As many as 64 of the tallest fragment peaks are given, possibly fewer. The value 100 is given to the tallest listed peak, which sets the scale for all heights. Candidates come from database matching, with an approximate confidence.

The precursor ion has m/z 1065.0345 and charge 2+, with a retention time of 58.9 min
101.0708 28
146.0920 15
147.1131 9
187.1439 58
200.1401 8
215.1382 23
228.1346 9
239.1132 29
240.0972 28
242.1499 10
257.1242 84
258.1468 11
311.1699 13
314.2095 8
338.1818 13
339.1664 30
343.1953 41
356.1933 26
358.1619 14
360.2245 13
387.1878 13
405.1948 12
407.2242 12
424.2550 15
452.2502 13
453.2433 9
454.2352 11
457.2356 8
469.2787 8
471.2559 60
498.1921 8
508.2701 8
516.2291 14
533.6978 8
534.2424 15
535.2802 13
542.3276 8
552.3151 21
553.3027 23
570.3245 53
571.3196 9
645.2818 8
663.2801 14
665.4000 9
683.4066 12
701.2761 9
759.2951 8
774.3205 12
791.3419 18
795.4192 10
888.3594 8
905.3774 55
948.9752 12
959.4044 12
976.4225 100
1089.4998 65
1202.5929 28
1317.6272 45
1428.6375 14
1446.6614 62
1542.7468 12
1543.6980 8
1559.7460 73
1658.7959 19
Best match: TIQQVIEDIIANQEEEEK [99%]
Modified residues: none
Precursor error: +0.4 ppm
Matched intensity: 81%
Order not shown by the fragments: T1-I2
Ion assignments:
y_1	147.1131
y_3	405.1948
y_4	534.2424
y_5	663.2801
y_6	791.3419
y_7	905.3774
y_8	976.4225
y_9	1089.4998
y_10	1202.5929
y_11	1317.6272
y_12	1446.6614
y_13	1559.7460
y_14	1658.7959
b_2	215.1382
b_3	343.1953
b_4	471.2559
b_5	570.3245
b_6	683.4066
y_2-H2O	258.1468
y_3-H2O	387.1878
y_4-H2O	516.2291
y_5-H2O	645.2818
y_6-NH3	774.3205
y_7-NH3	888.3594
y_8-NH3	959.4044
y_12-H2O	1428.6375
y_13-NH3	1542.7468
y_16-H2O++	948.9752
b_4-H2O	453.2433
b_4-NH3	454.2352
b_5-H2O	552.3151
b_5-NH3	553.3027
b_6-H2O	665.4000
b_7-NH3	795.4192
a_2	187.1439
a_5	542.3276
QV-CO internal	200.1401
QV internal	228.1346
IQ internal	242.1499
QQ internal	257.1242
QQV internal	356.1933
IED internal	358.1619
IQQV internal	469.2787
immonium Q	101.0708

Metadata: Conditions of this sample: run type: standard. Fragmented by HCD. No biological sample was used; the peptides were synthesised.